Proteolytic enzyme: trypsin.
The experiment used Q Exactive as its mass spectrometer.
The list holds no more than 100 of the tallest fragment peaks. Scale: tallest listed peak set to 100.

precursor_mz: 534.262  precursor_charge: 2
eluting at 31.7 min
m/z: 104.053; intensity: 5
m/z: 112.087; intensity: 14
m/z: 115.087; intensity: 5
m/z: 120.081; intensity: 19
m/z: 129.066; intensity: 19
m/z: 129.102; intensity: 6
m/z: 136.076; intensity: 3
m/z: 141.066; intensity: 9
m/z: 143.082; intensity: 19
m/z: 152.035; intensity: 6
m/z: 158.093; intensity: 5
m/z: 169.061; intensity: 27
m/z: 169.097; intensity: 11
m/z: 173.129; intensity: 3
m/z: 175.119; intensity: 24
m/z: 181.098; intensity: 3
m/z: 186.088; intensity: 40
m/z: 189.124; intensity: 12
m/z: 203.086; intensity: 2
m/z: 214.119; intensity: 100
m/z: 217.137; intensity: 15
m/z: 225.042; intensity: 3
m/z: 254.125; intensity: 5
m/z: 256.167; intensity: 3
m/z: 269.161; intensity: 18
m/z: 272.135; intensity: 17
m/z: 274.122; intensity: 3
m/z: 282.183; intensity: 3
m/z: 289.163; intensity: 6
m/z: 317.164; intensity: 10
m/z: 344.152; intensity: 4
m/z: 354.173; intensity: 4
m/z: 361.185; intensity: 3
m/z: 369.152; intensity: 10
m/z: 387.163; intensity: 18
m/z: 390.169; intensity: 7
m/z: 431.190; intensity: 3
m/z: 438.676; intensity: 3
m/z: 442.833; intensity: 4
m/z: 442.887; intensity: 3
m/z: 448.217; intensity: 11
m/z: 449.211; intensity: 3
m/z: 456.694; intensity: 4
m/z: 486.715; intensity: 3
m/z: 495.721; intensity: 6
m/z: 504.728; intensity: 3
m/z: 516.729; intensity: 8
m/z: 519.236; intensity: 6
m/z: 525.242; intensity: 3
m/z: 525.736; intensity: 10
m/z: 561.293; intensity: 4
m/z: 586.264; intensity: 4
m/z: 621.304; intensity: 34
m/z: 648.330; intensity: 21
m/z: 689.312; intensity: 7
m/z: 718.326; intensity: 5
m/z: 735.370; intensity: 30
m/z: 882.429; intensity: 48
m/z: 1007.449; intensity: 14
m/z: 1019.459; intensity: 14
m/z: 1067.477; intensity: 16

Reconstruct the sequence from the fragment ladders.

Precursor record: m/z 534.262 | charge 2+ | neutral mass 1066.509 Da.

y ions in order from the C-terminus, measured from water plus a proton (19.018):
y1 175.119: +156.101 = R
y 361.185: +186.066 = possibly W, or A + D, or E + G (order not shown)
y 448.217: +87.032 = S
y 561.293: +113.076 = L/I
y 648.330: +87.037 = S
y 735.370: +87.040 = S
y 882.429: +147.059 = F
The whole peptide (MH+) lies 185.09 above the last y ion, matching possibly A + N, or G + Q (order not shown)

Together the steps give <gap 185.09>FSSLS<gap 186.066>R, with each open stretch written as its mass. I and L are not distinguished.

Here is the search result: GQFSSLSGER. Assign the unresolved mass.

GQ weighs 185.080, for the gap of 185.09.
GE weighs 186.064, for the gap of 186.066.
Total: 1066.504 Da calculated, 1066.509 Da from the precursor.

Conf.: almost certain
Fragment matches:
| m/z | ion |
|---|---|
| 175.12 | y1 |
| 361.19 | y3 |
| 448.22 | y4 |
| 561.29 | y5 |
| 648.33 | y6 |
| 735.37 | y7 |
| 882.43 | y8 |
| 186.09 | b2 |
| 344.15 | y3-NH3 |
| 431.19 | y4-NH3 |
| 718.33 | y7-NH3 |
| 169.06 | b2-NH3 |
| 689.31 | b7-H2O |
| 158.09 | a2 |
| 112.09 | imm. R-NH3 |
| 120.08 | imm. F |